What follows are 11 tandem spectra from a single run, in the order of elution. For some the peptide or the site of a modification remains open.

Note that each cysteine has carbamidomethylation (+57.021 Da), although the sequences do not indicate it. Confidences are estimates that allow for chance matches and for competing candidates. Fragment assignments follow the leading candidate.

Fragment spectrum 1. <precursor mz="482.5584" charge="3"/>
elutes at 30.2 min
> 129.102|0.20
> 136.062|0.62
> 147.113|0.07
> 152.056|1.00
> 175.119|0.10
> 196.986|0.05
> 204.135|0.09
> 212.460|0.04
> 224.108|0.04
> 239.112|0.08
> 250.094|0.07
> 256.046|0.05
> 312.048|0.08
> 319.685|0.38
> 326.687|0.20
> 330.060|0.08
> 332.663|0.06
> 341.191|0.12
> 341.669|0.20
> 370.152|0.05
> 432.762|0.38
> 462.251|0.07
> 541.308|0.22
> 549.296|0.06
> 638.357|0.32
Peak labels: y1 +K = 147.11, y2 +G = 204.14, y3 +H = 341.19, y5 +SL = 541.31, y6 +P = 638.36, y6++ = 319.69, b3 +MTH = 370.15, y1-H2O = 129.10
Leading candidate: MTHTVS(ph)APSLHGK (0.60); or MTHT(ph)VSAPSLHGK (0.35); or MT(ph)HTVSAPSLHGK (0.05)
The doubt is over which residue is modified.

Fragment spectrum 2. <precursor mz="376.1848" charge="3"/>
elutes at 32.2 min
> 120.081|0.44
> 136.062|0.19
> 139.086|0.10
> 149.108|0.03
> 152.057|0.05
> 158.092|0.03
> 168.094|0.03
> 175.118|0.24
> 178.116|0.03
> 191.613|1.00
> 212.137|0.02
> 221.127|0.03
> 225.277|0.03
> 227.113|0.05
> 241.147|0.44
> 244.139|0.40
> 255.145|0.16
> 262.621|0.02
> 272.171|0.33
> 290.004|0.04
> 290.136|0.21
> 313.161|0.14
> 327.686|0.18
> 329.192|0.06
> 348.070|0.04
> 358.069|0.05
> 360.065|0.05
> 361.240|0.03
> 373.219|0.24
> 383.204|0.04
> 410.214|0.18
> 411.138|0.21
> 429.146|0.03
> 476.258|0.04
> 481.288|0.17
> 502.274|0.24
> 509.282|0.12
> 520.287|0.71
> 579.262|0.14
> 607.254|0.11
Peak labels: y1 +R = 175.12, y2 +P = 272.17, y3 +T = 373.22, y4 +F = 520.29, b2 +SR = 244.14, b3 +S(ph) = 411.14, b5 +PV = 607.25, y1-NH3 = 158.09, y2-NH3 = 255.15, y4-H2O = 502.27, b2-NH3 = 227.11, b3-H3PO4 = 313.16, b4-H3PO4 = 410.21, b5-H3PO4 = 509.28, a5 = 579.26, immonium F = 120.08
Leading candidate: SRS(ph)PVFTPR (0.99)
Mass error: -0.6 ppm

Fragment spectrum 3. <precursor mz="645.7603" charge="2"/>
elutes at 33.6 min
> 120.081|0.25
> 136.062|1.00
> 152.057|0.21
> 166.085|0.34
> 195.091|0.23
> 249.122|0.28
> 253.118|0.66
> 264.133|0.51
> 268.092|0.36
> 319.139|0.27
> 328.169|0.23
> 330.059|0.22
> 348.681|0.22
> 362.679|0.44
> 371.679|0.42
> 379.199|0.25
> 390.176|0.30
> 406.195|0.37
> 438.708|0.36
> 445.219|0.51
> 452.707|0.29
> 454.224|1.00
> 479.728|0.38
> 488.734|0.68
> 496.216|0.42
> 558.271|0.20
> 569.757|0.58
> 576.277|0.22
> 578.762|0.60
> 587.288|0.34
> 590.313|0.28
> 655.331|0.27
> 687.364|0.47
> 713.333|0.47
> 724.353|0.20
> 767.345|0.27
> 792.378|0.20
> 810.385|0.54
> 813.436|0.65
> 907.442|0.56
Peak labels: y1 +F = 166.09, y2 +S = 253.12, y3 +H = 390.18, y5 +SV = 576.28, y6 +H = 713.33, y7 +P = 810.39, y8 +P = 907.44, y8++ = 454.22, y5-H2O = 558.27, y7-H2O = 792.38, y8-H2O++ = 445.22, y9-H3PO4++ = 488.73, int PPHSVH = 655.33, immonium F = 120.08
Leading candidate: ESS(ph)PPHSVHSF (0.95)
Mass error: -1.3 ppm

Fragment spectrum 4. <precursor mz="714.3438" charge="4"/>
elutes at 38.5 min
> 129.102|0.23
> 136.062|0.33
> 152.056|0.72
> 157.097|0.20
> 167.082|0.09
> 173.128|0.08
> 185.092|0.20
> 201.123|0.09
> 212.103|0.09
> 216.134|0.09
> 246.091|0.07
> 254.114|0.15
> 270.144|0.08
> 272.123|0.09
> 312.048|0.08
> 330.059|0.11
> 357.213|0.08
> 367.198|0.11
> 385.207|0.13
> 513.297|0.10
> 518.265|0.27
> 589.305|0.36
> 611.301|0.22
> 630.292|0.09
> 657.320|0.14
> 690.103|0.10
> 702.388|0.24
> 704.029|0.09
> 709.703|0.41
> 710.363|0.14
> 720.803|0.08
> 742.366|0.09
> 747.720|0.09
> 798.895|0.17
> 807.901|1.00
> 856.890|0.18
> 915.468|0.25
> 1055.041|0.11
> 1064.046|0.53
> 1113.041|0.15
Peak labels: y7 = 657.32, y12++ = 611.30, y16++ = 856.89, y21++ = 1113.04, y21+++ = 742.37, b2 +PS = 185.09, b3 +S = 272.12, b4 +L = 385.21, b6 +MN = 630.29, y1-H2O = 129.10, y16-H3PO4++ = 807.90, y18-H3PO4++ = 915.47, y21-H3PO4++ = 1064.05, b2-H2O = 167.08, b3-H2O = 254.11, b4-H2O = 367.20, a2 = 157.10, a4 = 357.21, int SL-CO = 173.13, int SL = 201.12, int NP = 212.10, int SK = 216.13, int MN = 246.09
Leading candidate: PSSLMNPSLSKPNIS(ph)PSHSRPPGGSDK (0.90)
Mass error: -0.7 ppm

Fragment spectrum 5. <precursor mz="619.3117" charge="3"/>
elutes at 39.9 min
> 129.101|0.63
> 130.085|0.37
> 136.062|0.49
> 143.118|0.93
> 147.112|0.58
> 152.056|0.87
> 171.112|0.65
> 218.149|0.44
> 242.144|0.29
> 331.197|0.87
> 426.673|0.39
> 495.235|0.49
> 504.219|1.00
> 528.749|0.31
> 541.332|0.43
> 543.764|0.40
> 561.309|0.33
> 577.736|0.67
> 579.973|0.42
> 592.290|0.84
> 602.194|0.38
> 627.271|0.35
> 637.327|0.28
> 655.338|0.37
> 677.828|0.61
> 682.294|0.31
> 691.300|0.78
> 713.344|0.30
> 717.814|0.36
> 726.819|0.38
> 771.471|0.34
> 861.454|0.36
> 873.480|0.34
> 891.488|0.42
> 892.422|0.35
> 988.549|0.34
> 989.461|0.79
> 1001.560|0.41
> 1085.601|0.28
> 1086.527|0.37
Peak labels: y1 +K = 147.11, y3 +PS = 331.20, y5 +PL = 541.33, y8 +PSS(ph) = 892.42, y9 +P = 989.46, y9++ = 495.24, y10 +P = 1086.53, y10++ = 543.76, y11++ +P = 592.29, b2 +AV = 171.11, y1-H2O = 129.10, y1-NH3 = 130.09, y6-NH3 = 691.30, y9-H3PO4 = 891.49, y10-H3PO4 = 988.55, y11-H3PO4 = 1085.60, b8-H2O = 655.34, a2 = 143.12
Leading candidate: AVATSTAAPPPPSS(ph)PLPSK (0.75); or AVATSTAAPPPPS(ph)SPLPSK (0.10)
The doubt is over which residue is modified.

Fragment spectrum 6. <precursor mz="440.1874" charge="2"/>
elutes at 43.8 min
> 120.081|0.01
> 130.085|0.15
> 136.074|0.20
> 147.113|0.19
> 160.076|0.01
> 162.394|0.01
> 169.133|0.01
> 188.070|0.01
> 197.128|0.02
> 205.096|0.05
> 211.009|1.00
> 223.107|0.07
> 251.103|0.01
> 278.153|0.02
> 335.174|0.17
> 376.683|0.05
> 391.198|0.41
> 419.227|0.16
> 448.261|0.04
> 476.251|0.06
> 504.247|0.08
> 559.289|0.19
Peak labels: y1 +K = 147.11, y2 +M = 278.15, y3 +G = 335.17, y4 +L = 448.26, y1-NH3 = 130.09, b5-H3PO4 = 504.25, prec-H3PO4++ = 391.20, immonium Y = 136.07
Leading candidate: S(ph)YTLGMK (0.70); or SYT(ph)LGMK (0.25)
The doubt is over which residue is modified.

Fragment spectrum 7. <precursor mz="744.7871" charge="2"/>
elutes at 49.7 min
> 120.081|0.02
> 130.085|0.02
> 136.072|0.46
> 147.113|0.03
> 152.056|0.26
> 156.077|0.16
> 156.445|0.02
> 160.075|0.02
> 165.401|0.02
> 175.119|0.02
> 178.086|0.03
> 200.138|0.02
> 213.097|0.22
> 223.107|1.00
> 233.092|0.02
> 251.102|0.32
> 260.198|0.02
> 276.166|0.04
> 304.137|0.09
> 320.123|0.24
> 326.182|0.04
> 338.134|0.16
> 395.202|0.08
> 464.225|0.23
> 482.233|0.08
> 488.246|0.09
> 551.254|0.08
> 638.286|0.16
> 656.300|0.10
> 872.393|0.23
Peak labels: y1 +H = 156.08, y2 +G = 213.10, y3 +I = 326.18, b2 +SY = 251.10, b3 +S = 338.13, y4-H3PO4 = 395.20, y5-H3PO4 = 482.23, y7-H3PO4 = 656.30, b2-H2O = 233.09, b3-H2O = 320.12, a2 = 223.11, immonium F = 120.08
Leading candidate: SYSYSFSSSS(ph)IGH (0.60); or SYSYSFSSS(ph)SIGH (0.15)
The doubt is over which residue is modified.

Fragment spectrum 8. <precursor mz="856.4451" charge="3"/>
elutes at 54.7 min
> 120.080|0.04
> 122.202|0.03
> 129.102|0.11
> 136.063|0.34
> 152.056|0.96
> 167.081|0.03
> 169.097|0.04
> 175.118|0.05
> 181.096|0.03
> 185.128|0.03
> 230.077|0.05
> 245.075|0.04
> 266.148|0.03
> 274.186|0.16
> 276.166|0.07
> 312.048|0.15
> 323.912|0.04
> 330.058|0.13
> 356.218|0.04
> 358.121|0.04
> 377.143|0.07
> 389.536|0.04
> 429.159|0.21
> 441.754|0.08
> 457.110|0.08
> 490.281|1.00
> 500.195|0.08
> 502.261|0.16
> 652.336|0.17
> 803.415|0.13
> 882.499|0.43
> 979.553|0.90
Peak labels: y1 +R = 175.12, y2 +T = 276.17, y4 +PE = 502.26, y8 = 882.50, y8++ = 441.75, y9 +P = 979.55, y9++ = 490.28, int PA = 169.10, int AL = 185.13, int PPA = 266.15
Leading candidate: LS(ph)PSLNSRPSPISATPPALVPETR (0.25); or LSPSLNSRPS(ph)PISATPPALVPETR (0.15); or LSPSLNSRPSPIS(ph)ATPPALVPETR (0.05); or LSPS(ph)LNSRPSPISATPPALVPETR (0.05)
The doubt is over which residue is modified.

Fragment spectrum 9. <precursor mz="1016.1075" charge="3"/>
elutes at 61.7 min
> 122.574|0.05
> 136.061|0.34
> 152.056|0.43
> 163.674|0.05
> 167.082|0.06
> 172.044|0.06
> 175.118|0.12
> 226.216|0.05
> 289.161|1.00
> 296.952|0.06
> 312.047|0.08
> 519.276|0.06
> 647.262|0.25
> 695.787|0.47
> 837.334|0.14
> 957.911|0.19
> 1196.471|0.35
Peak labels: y1 +R = 175.12, y2 +N = 289.16, y7 = 837.33, y10 +PMM = 1196.47, y11++ +P = 647.26, y12++ +P = 695.79, y18++ = 957.91
Leading candidate: GAINMGDAFSPAPAGNQGPPPMMGMNMN(deam)NR (0.55)

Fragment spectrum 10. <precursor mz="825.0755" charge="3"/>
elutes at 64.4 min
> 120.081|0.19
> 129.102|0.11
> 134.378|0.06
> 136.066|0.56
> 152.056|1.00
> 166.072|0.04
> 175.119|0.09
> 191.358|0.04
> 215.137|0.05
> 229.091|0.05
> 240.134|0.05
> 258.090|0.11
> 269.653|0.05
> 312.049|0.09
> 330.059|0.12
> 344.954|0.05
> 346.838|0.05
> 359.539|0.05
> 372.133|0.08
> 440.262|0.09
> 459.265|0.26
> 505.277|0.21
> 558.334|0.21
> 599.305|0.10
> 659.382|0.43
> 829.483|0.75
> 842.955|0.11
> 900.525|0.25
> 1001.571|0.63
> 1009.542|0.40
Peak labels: y1 +R = 175.12, y4 +GQV = 459.27, y5 +V = 558.33, y6 +T = 659.38, y8 +GL = 829.48, y9 +A = 900.53, y10 +T = 1001.57, b3-H3PO4 = 258.09, b4-H3PO4 = 372.13, int LT = 215.14
Leading candidate: S(ph)MGNLLEKENYLTAGLTVGQVR (0.80); or SMGNLLEKENY(ph)LTAGLTVGQVR (0.05)
The doubt is over which residue is modified.

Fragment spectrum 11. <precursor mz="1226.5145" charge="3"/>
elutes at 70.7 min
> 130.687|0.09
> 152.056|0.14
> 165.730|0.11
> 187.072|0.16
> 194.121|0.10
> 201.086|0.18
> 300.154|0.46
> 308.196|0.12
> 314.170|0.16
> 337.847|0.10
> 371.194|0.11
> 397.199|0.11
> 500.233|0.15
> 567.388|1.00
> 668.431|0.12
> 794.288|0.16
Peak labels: y5 = 567.39, y6 +T = 668.43, b2 +GE = 187.07, b3 +L = 300.15, b4 +A = 371.19, b5 +E = 500.23, int AE = 201.09, int PPI = 308.20, int ELA = 314.17
Leading candidate: GELAELPN(deam)GLGET(ph)RGS(ph)EDETDDDGEDFTPPILK (0.55)

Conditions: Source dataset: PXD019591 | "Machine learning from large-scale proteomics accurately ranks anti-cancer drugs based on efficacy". This one is from Homo sapiens. Urea lysis, trypsin digestion, Oasis HLB desalting, TiO2 phosphopeptide enrichment; LC-MS/MS on Dionex UltiMate 3000 with Q Exactive Plus, 60 min gradient, data-dependent HCD acquisition. The sample: material: cancer cell line. Proteins were subjected to digestion with trypsin. For these measurements the instrument was Q Exactive Plus.